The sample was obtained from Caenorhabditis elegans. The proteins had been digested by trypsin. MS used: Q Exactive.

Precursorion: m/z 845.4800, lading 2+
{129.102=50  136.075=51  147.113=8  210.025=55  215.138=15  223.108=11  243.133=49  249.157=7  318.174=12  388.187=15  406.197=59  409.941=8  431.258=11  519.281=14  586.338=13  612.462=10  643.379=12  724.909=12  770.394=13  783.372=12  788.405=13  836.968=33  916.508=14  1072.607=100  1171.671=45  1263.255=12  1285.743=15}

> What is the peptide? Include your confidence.
* ELYIVGVKEVELGNK, near certain

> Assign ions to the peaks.
| m/z | ion |
|---|---|
| 129.10 | y1-H2O |
| 136.08 | immonium Y |
| 147.11 | y1 |
| 215.14 | a2 |
| 243.13 | b2 |
| 318.17 | y3 |
| 388.19 | b3-H2O |
| 406.20 | b3 |
| 431.26 | y4 |
| 519.28 | b4 |
| 586.34 | y11^2+ |
| 836.97 | precursor-NH3^2+ |
| 916.51 | y8 |
| 1072.61 | y10 |
| 1171.67 | y11 |